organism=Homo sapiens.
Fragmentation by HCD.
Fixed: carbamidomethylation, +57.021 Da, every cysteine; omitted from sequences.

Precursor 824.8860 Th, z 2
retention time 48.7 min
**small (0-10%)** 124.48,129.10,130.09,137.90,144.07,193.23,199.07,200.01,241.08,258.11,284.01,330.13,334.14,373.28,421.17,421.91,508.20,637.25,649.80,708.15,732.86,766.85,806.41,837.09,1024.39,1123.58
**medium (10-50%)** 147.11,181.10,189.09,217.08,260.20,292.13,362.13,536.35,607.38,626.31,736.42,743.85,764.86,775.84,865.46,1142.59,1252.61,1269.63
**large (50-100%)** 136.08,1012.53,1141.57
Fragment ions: imm Y (136.08) | y9 (1141.57) | y8 (1012.53) | y7 (865.46) | internal YQ (292.13) | y10 (1269.63) | b3-H2O (362.13) | y4 (536.35) | y10-NH3 (1252.61) | y2 (260.20) | y6 (736.42) | y10-H2O++ (626.31) | b2 (217.08) | y5 (607.38) | y1 (147.11) | a2 (189.09) | y3 (373.28) | internal QE (258.11) | b5 (637.25) | y9-H2O (1123.58) | internal EEA (330.13) | b8-H2O (1024.39) | b4 (508.20) | y1-H2O (129.10) | b2-H2O (199.07) | y1-NH3 (130.09)
Match: DTYQEFEEAYILK, probability 0.99
Formula: C76H109N15O26 | Share of listed intensity explained: 79% | Cleavages seen: 11 of 12 | Protein match: Growth hormone variant (GH2, P01242) | Residues: 52-64 | Protein's organism: Homo sapiens | Measured neutral mass: 1647.757 Da | Residues whose order the peaks leave open: D1-T2